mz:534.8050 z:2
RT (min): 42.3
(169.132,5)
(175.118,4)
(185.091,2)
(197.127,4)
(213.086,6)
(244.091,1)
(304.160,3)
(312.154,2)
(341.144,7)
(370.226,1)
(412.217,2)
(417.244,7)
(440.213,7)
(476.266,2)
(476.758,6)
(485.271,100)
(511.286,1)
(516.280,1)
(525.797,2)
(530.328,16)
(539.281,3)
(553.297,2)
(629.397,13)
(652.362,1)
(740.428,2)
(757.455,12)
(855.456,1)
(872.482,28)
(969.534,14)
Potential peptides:
- VPDQVIIER [0.99]
Modifications: none; Chemical formula: C47H81N13O15; Theoretical neutral mass: 1067.5975 Da; Cleavages seen: 8 of 8; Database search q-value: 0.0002; Neutral mass: 1067.595 Da
Peak identities: {"175.118": "y1", "304.160": "y2", "417.244": "y3", "530.328": "y4", "629.397": "y5", "757.455": "y6", "872.482": "y7", "969.534": "y8", "485.271": "y8^2+", "197.127": "b2", "312.154": "b3", "440.213": "b4", "539.281": "b5", "652.362": "b6", "740.428": "y6-NH3", "370.226": "y6-H2O^2+", "855.456": "y7-NH3", "476.266": "y8-H2O^2+", "476.758": "y8-NH3^2+", "169.132": "a2", "412.217": "a4", "511.286": "a5", "525.797": "parent-H2O^2+", "185.091": "int. PD-CO", "213.086": "int. PD", "244.091": "int. DQ", "341.144": "int. PDQ", "553.297": "int. PDQVI"}

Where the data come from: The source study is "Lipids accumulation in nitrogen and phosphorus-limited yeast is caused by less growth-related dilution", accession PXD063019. The study's record names Yarrowia lipolytica and Rhodotorula toruloides. The sample: strain: IFO0880; material: cells; method: label-free data-dependent acquisition, Orbitrap Fusion Lumos. The protease here was trypsin. Fragmentation method: HCD.